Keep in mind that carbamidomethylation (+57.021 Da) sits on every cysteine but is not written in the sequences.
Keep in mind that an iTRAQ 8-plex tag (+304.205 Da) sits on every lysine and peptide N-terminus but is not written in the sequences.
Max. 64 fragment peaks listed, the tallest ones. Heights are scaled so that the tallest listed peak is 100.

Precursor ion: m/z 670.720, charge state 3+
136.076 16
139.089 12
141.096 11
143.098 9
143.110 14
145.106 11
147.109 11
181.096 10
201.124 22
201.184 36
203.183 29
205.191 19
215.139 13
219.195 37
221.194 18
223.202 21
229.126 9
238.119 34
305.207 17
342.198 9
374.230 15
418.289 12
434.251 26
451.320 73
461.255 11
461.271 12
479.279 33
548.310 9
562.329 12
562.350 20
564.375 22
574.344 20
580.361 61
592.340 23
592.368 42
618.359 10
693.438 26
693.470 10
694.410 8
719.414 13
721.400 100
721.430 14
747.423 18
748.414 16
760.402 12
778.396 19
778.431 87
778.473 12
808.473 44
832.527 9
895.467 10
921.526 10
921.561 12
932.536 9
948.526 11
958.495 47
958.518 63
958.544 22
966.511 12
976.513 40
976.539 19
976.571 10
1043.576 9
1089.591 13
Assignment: SSLEGPTILDIEK (prob. 0.99)
Mods: only the fixed ones; Theoretical neutral mass: 2009.1506 Da; Share of listed intensity explained: 51%; Cleavages seen: 10 of 12; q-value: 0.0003; Measured neutral mass: 2009.138 Da
What each peak is:
136.076 16 unknown
139.089 12 unknown
141.096 11 unknown
143.098 9 unknown
143.110 14 unknown
145.106 11 unknown
147.109 11 unknown
181.096 10 unknown
201.124 22 internal SL
201.184 36 unknown
203.183 29 unknown
205.191 19 unknown
215.139 13 internal TI
219.195 37 unknown
221.194 18 unknown
223.202 21 unknown
229.126 9 unknown
238.119 34 unknown
305.207 17 unknown
342.198 9 unknown
374.230 15 unknown
418.289 12 unknown
434.251 26 unknown
451.320 73 y1
461.255 11 unknown
461.271 12 b2-H2O
479.279 33 b2
548.310 9 unknown
562.329 12 unknown
562.350 20 y2-H2O
564.375 22 a3
574.344 20 b3-H2O
580.361 61 y2
592.340 23 unknown
592.368 42 b3
618.359 10 unknown
693.438 26 y3
693.470 10 unknown
694.410 8 unknown
719.414 13 unknown
721.400 100 b4
721.430 14 unknown
747.423 18 unknown
748.414 16 unknown
760.402 12 b5-H2O
778.396 19 unknown
778.431 87 b5
778.473 12 unknown
808.473 44 y4
832.527 9 unknown
895.467 10 unknown
921.526 10 unknown
921.561 12 y5
932.536 9 unknown
948.526 11 a7
958.495 47 unknown
958.518 63 b7-H2O
958.544 22 unknown
966.511 12 unknown
976.513 40 b7
976.539 19 unknown
976.571 10 unknown
1043.576 9 unknown
1089.591 13 b8

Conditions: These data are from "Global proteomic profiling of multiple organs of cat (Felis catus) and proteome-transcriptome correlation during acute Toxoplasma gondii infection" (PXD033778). Sample: Felis catus. Sample details: time: 7 days post-infection. Digested with trypsin. Instrument | TripleTOF 5600.